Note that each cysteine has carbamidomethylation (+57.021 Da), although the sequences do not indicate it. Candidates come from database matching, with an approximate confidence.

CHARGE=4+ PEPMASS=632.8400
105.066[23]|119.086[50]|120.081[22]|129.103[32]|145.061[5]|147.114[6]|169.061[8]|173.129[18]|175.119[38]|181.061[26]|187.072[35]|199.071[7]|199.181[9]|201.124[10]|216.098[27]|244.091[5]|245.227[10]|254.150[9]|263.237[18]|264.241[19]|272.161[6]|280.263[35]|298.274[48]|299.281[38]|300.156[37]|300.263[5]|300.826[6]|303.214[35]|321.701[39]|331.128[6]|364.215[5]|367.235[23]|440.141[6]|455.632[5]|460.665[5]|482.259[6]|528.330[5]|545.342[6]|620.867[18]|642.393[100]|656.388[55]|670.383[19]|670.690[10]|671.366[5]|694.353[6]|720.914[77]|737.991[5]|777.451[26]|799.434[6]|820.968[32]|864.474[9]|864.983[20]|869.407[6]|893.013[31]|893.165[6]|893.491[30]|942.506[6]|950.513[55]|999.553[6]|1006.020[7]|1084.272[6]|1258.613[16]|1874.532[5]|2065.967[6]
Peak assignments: 175.119 is y1; 303.214 is y2; 545.342 is y4; 642.393 is y5; 321.701 is y5^2+; 620.867 is y10^2+; 656.388 is y11^2+; 720.914 is y12^2+; 777.451 is y13^2+; 820.968 is y14^2+; 864.474 is y15^2+; 950.513 is y17^2+; 187.072 is b2; 300.156 is b3; 1006.020 is y18-NH3^2+; 169.061 is b2-H2O; 482.259 is b5-H2O; 869.407 is b9-H2O; 272.161 is a3; 145.061 is int. GS; 173.129 is int. IS-CO; 201.124 is int. IS; 216.098 is int. SQ; 244.091 is int. QD; 331.128 is int. SQD; 864.983 is y15^2+ isotope
Proposed peptides:
* EGLISQDGSSLEALLRTDPLEKR selected as M+1, probability 90%
Modifications: none; Formula: C107H183N31O39; Calculated monoisotopic mass: 2526.3289 Da; Cleavages seen: 13 of 22; From protein: Zinc finger protein ubi-d4 (DPF2, Q92785); Position in protein: 109-131; Taxon: Homo sapiens; Measured neutral mass: 2527.331 Da (M+1 peak); Order not shown by the fragments: E1-G2, I4-Q6, D7-G8, L14-D18, L20-E21

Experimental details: Sample: Homo sapiens. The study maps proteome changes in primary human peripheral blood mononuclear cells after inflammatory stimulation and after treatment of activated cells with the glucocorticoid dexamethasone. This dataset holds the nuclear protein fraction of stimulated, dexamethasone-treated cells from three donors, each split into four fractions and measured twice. Experimental condition: material: peripheral blood mononuclear cells; treatment: inflammatory stimulation plus dexamethasone; extract: nuclear proteins; method: Q Exactive LC-MS/MS. The sample was digested using trypsin. The spectra were recorded with HCD fragmentation.